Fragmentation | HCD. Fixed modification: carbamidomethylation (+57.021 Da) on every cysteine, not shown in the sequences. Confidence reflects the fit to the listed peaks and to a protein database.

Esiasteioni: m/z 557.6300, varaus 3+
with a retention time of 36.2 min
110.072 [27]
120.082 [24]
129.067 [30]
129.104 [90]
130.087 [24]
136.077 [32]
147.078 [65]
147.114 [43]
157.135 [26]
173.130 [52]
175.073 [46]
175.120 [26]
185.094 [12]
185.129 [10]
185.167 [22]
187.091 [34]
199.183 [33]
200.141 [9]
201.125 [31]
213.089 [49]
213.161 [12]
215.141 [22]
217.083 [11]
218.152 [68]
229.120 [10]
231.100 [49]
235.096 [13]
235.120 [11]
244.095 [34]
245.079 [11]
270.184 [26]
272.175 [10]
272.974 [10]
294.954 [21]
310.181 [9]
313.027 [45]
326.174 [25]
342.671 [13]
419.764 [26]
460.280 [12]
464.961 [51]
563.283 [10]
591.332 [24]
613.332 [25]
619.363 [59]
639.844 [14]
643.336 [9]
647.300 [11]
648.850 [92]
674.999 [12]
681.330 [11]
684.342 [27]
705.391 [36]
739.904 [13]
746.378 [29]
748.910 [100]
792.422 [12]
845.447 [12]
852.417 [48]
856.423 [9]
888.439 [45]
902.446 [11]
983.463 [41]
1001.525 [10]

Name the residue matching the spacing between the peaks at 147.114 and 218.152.
The match is alanine (A): gap 71.038, residue mass 71.037.

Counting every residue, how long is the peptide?
It contains 15 residues.

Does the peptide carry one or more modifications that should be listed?
No modification to report.

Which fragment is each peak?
[(147.114, "y1"), (218.152, "y2"), (460.280, "y4"), (419.764, "y7++"), (591.332, "y10++"), (648.850, "y11++"), (705.391, "y12++"), (748.910, "y13++"), (792.422, "y14++"), (175.073, "b2"), (129.104, "y1-H2O"), (130.087, "y1-NH3"), (200.141, "y2-H2O"), (201.125, "y2-NH3"), (639.844, "y11-H2O++"), (739.904, "y13-H2O++"), (244.095, "b3-H2O"), (147.078, "a2"), (110.072, "immonium H")]

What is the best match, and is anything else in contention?
  SSSLDEVDHKILEAK (confidence 0.99)